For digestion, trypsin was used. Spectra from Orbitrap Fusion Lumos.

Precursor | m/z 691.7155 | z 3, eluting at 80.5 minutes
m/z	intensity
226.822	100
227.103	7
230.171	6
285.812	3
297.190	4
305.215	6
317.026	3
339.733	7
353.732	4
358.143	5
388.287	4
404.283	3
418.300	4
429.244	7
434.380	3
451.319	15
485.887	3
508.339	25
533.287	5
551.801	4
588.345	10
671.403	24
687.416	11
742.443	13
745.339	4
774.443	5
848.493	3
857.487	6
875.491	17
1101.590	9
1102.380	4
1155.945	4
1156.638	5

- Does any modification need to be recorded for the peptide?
  Yes, modified as follows: a TMTpro tag on the N-terminus and a TMTpro tag on K13.

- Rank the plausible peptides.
  (tmtpro)-PWVSTPEMVAYGK(tmtpro)
Match confidence: almost certain, 99%

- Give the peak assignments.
  m/z 227.10: internal PE
m/z 305.22: intact tag
m/z 358.14: internal PEM
m/z 451.32: y1
m/z 508.34: y2
m/z 588.35: b2
m/z 671.40: y3
m/z 687.42: b3
m/z 742.44: y4
m/z 774.44: b4
m/z 857.49: b5-H2O
m/z 875.49: b5
m/z 1101.59: b7

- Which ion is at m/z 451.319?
  m/z 451.319 is y1: the last residue (K), charge 1+.

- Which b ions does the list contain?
  b2, b3, b4, b5 and b7.

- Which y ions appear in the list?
  y1, y2, y3 and y4.

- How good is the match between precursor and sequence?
  The calculated m/z is 691.7160, so the error is -0.7 ppm.